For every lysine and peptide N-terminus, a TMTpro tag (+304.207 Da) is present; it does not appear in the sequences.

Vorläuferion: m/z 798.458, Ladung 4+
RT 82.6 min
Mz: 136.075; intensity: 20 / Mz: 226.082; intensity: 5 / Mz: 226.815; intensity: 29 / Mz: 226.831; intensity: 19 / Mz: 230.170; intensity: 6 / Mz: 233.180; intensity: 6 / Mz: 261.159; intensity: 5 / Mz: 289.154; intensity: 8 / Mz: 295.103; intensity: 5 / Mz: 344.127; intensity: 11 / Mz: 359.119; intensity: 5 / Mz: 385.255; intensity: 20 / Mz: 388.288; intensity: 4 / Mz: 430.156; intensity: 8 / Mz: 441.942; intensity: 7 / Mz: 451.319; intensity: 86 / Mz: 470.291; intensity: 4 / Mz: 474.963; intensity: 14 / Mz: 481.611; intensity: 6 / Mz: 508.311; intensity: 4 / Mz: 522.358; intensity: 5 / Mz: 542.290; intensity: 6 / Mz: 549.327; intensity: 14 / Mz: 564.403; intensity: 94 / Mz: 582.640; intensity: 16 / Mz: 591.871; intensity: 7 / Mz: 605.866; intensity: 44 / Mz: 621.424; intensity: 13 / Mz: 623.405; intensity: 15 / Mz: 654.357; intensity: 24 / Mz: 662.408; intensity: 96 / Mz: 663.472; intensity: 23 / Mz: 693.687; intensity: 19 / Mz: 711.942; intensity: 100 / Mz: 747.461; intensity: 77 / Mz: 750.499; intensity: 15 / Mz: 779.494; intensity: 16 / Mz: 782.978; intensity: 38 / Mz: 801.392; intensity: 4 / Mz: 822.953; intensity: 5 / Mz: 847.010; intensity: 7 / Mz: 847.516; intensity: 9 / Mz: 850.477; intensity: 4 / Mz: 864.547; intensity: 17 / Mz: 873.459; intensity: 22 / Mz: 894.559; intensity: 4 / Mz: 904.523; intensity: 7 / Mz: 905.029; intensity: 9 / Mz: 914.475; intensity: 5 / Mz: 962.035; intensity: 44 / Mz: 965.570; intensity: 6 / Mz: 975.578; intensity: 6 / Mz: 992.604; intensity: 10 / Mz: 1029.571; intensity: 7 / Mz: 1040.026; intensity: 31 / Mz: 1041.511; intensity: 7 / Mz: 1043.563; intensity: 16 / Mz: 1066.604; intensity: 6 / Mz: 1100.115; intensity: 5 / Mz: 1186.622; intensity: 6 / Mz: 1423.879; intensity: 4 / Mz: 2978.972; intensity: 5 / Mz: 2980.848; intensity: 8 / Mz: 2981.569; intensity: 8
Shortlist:
1. SKDASLLVAAQDDYLQNSVLK - confident
Elemental formula: C123[13C]21H239N29[15N]6O44
Calculated monoisotopic mass: 3189.8067 Da
Intensity explained: 65%
Cleavages seen: 17 of 20
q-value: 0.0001
Source protein: Adventurous gliding motility protein U (Bd2374, Q6MKL4)
Stretches of unproven order: S1-D3, A4-S5
Assignments:
y1	451.319
y2	564.403
y3	663.472
y4	750.499
y5	864.547
y6	992.604
b3++	470.291
b5++	549.327
b6++	605.866
b7++	662.408
b8++	711.942
b9++	747.461
b10++	782.978
b11++	847.010
b12++	904.523
b13++	962.035
b14++	1043.563
b15++	1100.115
y5-NH3	847.516
y6-NH3	975.578
internal QDD	359.119
internal AQDD	430.156
imm Y	136.075
b12++ M+1	905.029

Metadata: The sample comes from Bdellovibrio bacteriovorus HD100. Conditions of this sample: strain: HD100 and K-12 MG1655; material: cell pellet; genotype: wild type; medium: Ca/HEPES buffer. For digestion, trypsin was used. Mass spectrometer used: Orbitrap Fusion Lumos.